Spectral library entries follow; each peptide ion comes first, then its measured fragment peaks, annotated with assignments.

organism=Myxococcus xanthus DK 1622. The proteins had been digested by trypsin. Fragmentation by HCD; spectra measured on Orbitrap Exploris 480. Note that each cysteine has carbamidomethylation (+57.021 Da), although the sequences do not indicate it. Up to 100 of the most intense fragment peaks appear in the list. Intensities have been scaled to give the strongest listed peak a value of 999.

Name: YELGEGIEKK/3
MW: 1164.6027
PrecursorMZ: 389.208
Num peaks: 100
250.6444 34
251.1502 47
254.1497 40
257.1978 70 y2-H2O
258.1442 76 int(EK)
259.1718 34 y4²⁺
261.6619 24
265.1185 899 a2
266.1588 31
267.6432 90
274.1863 33
275.2082 354 y2
282.1460 25 int(ELG-H2O)
287.6818 99 y5²⁺
293.1132 409 b2
294.1825 82
300.1566 108 int(ELG)
304.1638 40
310.1879 88
315.6727 22
324.1842 58
329.1836 41
338.7109 67
343.1986 164 y6-H2O²⁺
347.1646 35
350.1377 24
352.2012 68 y6²⁺
357.1766 72 int(LGEG)
358.6638 25
362.7055 59
363.1996 26
369.2224 54
371.7065 46 y7-H2O²⁺
377.5273 27
379.7029 286
380.7137 385 y7²⁺
383.1974 21
386.2399 241 y3-H2O
392.2006 32
404.2504 217 y3
406.1985 25 b3
409.1932 24
411.1860 24
422.2130 55
428.2502 83 y8-H2O²⁺
429.1973 23 int(ELGE)
437.2561 710 y8²⁺
441.2224 49
442.2606 62
450.2057 26
458.2276 26
461.8871 33
463.2207 32 b4
465.2214 39
468.2101 65
483.2365 66
483.7652 82
486.2213 32
492.7718 518 y9-H2O²⁺
500.2863 45
501.2836 26
501.7791 144 y9²⁺
505.2920 26
511.2376 24
515.2780 21
517.3353 82 y4
520.2431 37
522.3024 46
527.2966 27
532.3005 27
533.2853 50
538.3008 149
539.3119 70
545.3062 33
550.3111 190
556.3496 32 y5-H2O
564.2798 35
574.2440 36
574.3566 549 y5
579.3619 170
581.2788 54
584.3035 23
599.3025 24
612.2885 68
614.3149 32
631.2791 26 b6-H2O
632.3193 32
639.3518 56
649.3267 28
680.3464 39
685.3895 60 y6-H2O
703.4010 198 y6
716.3143 44
724.3886 22
725.3789 22
742.4080 114 y7-H2O
745.4124 46
760.4201 999 y7
873.5114 21 y8
902.4227 43
Posterior probability: 99%

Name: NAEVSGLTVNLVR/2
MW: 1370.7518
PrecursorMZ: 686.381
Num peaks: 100
251.1025 70
254.1501 83 int(GLT-H2O)
256.0925 52
257.1234 36
272.1603 78 int(GLT)
274.1877 22 y2
288.2036 48
297.1174 28 b3-H2O
298.1018 64 b3-NH3
300.1555 24 int(AEV)
315.0838 21
315.1302 523 b3
333.1900 21
339.2006 32
353.2186 51
369.1774 21
376.1831 22
386.2034 23 a4
394.1240 28
397.1704 35 b4-NH3
403.2307 21
414.1959 71 b4
430.2736 32
436.2530 36
474.2661 22
480.2185 34
500.7244 25
501.2279 26 b5
501.3152 144 y4
502.3119 28
519.2897 27
531.2889 45
565.3195 61
579.2931 46
600.3832 89 y5
616.3451 88
617.3378 31
622.2606 51
637.3106 21
644.3748 45
655.3091 24
664.3740 40
669.2989 27
671.3331 21 b7
677.3199 36
682.3519 71
690.3388 32
691.3481 47
701.4319 278 y6
710.3226 40
733.3398 21
740.3503 21
747.3744 31
757.4323 28
765.4263 173
778.3695 22
778.8689 29
811.3950 68
814.5295 96
837.4067 37
838.4127 67
843.3904 48
844.4915 58
853.4206 24
863.4267 38
864.4713 37
869.4168 23
871.5391 356 y8
899.4521 21
899.9157 22
918.4496 51
919.4666 53
936.9297 26
940.5516 44 y9-H2O
941.5325 31
958.5685 999 y9
978.5264 27
982.4197 22
983.4348 23
997.4722 81
998.4539 70
999.4449 162
1000.4471 204
1046.5515 62
1057.6366 451 y10
1090.4860 27
1093.5586 41
1094.5424 21
1098.5294 31
1099.5132 73
1126.5153 74
1143.5498 28
1160.5933 122
1168.6370 29
1186.6793 205 y11
1187.6652 78
1199.5486 32
1200.5674 89
1267.6854 27
1341.6470 24
Posterior probability: 99%